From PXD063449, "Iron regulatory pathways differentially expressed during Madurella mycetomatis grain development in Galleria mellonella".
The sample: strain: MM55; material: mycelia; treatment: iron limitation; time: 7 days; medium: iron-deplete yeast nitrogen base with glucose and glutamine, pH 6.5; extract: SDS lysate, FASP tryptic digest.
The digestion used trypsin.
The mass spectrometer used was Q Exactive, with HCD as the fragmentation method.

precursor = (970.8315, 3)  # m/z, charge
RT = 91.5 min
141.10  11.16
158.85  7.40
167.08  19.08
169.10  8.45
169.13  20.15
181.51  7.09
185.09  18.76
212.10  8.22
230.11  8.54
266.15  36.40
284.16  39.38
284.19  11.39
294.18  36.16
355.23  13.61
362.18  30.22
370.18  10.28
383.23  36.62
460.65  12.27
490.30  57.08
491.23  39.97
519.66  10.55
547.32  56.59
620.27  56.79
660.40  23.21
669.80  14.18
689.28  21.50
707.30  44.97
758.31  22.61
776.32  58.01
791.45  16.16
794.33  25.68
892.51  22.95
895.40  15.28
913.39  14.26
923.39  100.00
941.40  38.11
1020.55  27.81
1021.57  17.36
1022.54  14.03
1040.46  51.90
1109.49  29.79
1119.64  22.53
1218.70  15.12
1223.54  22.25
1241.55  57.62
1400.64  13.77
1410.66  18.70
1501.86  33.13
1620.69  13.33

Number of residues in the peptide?
It has 27 residues.

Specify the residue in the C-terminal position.
Lysine (K).

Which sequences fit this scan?
[Gln->pyro-Glu]-QLHEESSFVSNPAPSVVVQTMIGPVFK - very strong

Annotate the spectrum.
923.39 → b(8)-H2O
776.32 → b(7)-H2O
1241.55 → b(11)
490.30 → y(4)
620.27 → b(5)
547.32 → y(5)
1040.46 → b(9)
707.30 → b(6)
491.23 → b(4)
284.16 → int PSV
941.40 → b(8)
383.23 → int PSVV
266.15 → int PAP
294.18 → y(2)
1501.86 → y(14)
362.18 → b(3)
1109.49 → b(10)-H2O
1020.55 → y(9)
794.33 → b(7)
660.40 → y(6)
892.51 → y(8)
1119.64 → y(10)
1223.54 → b(11)-H2O
689.28 → b(6)-H2O
167.08 → int PS-H2O
185.09 → int PS
791.45 → y(7)
1218.70 → y(11)
669.80 → b(12)^2
141.10 → int PA-CO
230.11 → int QT
169.10 → int PA
212.10 → int NP

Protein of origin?
Woronin body major protein (MMYC01_210420, A0A175VPL2), residues 295 to 321.

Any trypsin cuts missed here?
None present.